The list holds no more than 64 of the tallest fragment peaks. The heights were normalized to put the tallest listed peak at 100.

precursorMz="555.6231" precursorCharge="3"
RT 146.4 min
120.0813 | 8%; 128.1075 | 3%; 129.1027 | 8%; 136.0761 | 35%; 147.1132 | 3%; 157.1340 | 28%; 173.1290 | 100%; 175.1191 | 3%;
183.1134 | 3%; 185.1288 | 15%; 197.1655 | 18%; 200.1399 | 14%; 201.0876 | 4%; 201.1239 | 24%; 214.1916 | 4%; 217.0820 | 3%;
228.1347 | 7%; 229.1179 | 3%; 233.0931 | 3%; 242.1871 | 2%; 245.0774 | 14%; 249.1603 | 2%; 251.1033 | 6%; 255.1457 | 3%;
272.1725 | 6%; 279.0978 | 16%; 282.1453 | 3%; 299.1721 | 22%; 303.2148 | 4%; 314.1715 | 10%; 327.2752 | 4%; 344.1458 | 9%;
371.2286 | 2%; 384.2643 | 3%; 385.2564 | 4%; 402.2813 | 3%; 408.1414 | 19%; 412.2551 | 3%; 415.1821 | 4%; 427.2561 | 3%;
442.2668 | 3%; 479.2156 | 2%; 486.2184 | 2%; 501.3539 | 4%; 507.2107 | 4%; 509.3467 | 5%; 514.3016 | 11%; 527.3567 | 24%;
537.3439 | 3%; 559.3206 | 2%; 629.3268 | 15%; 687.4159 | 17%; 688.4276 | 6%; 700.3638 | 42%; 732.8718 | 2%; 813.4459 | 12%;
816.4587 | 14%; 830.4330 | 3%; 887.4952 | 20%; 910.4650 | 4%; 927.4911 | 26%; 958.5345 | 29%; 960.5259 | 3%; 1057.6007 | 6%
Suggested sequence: SLYDEVAAQ(+0.98)GEVVRK - 0.99
PTMs: deamidation on Q9
Chemical formula: C72H117N19O26
Intensity explained: 46%
Protein match: Bifunctional glutamate/proline--tRNA ligase (EPRS1, P07814)
Location: 825-839
Protein's organism: Homo sapiens
Precursor neutral mass: 1663.847 Da
Residues whose order the peaks leave open: S1-L2, Y3-D4, G10-E11
Peak annotations: 129.1027 -> y1-H2O, 136.0761 -> Imm-Y, 147.1132 -> y1, 173.1290 -> a2, 183.1134 -> b2-H2O, 201.1239 -> b2, 303.2148 -> y2, 344.1458 -> int DEV, 385.2564 -> y3-NH3, 402.2813 -> y3, 408.1414 -> int YDE, 415.1821 -> int DEVA, 479.2156 -> b4, 501.3539 -> y4, 507.2107 -> int YDEV, 687.4159 -> y6, 732.8718 -> y13++, 816.4587 -> y7, 887.4952 -> y8, 958.5345 -> y9, 1057.6007 -> y10

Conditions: The analysed material came from Homo sapiens. The sample: strain: HEK293T; material: cells; method: Q Exactive, data-dependent MS/MS. The protease here was trypsin. Method used for fragmentation: HCD.